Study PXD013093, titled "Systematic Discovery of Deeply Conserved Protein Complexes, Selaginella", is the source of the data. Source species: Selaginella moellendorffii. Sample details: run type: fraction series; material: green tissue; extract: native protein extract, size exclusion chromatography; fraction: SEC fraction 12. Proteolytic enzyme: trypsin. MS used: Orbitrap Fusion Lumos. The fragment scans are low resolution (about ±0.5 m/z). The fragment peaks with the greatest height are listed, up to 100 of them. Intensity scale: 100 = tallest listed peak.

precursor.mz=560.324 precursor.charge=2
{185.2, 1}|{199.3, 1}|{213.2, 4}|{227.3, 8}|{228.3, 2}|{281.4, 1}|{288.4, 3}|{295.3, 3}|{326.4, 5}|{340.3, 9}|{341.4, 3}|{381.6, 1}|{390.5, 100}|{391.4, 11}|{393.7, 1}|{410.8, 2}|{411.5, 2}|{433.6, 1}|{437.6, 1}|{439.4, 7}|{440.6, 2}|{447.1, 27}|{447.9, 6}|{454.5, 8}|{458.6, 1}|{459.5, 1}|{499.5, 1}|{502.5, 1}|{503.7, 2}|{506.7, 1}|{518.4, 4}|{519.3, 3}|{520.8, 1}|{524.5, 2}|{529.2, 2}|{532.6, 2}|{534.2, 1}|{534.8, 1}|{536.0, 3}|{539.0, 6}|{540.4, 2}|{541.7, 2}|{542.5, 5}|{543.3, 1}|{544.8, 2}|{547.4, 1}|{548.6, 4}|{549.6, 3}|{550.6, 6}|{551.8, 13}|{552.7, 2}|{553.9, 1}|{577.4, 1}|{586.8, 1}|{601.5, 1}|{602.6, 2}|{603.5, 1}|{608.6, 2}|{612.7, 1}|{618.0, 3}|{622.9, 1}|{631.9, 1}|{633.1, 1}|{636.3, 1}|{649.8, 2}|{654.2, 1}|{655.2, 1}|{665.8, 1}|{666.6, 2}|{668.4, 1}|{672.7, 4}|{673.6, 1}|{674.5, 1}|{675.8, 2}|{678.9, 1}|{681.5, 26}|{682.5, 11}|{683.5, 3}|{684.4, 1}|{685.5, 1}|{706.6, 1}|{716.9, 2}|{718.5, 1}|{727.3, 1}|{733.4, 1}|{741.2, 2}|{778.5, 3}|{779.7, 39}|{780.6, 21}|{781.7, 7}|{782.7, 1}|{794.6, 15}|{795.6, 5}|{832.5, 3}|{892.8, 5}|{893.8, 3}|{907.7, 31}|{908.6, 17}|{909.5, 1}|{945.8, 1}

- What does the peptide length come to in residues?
  A total of 9 residues.

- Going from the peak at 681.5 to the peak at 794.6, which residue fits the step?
  The peaks are 113.1 apart, matching leucine or isoleucine (L/I) with residue mass 113.1.

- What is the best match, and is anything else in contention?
  LVLLYDDLR 99%

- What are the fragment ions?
  b2 at 213.2 | y2 at 288.4 | b3 at 326.4 | b4 at 439.4 | b4 13C at 440.6 | y7++ at 454.5 | y4 at 518.4 | b5 at 602.6 | b5 13C at 603.5 | y5 at 681.5 | y5 13C at 682.5 | y6 at 794.6 | y6 13C at 795.6 | b7 at 832.5 | y7 at 907.7 | y7 13C at 908.6

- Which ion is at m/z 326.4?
  The identity of the m/z 326.4 peak is b3: the first 3 residues (LVL), charge 1+.

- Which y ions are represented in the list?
  y2, y4, y5, y6 and y7.

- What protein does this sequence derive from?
  Uncharacterized protein (SELMODRAFT_94950, D8RJ94), residues 285 to 293 (shared; other genes: 1).

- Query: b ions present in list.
  b2, b3, b4, b5 and b7.